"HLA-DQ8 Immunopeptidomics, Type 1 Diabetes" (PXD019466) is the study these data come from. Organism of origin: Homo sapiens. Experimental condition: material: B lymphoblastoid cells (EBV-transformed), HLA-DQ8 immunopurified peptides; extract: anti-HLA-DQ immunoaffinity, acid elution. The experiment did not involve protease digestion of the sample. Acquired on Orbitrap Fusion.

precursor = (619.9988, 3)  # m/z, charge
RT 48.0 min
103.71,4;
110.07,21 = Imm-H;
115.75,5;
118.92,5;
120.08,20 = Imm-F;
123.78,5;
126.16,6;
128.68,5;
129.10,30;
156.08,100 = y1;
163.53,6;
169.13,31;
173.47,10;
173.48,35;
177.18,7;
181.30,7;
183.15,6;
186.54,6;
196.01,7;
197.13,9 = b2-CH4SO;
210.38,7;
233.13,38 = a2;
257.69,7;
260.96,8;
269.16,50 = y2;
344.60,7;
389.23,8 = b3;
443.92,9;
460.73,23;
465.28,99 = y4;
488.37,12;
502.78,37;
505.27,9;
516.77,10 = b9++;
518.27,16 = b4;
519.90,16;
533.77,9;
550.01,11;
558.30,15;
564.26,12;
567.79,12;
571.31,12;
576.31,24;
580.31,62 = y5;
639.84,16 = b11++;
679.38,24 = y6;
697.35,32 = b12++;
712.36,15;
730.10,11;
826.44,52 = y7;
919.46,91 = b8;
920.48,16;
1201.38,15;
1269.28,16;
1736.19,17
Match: M(ox)LKESKADIFVDPVLH
Estimated probability: 0.99
Runners-up: none close
PTMs: oxidation on M1 | Molecular formula: C84H136N20O25S | Explained intensity: 57% | Cleavages seen: 9 of 15 | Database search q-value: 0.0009 | Protein match: Golgi apparatus protein 1 (GLG1, Q92896) | Protein's organism: Homo sapiens | Neutral mass: 1856.975 Da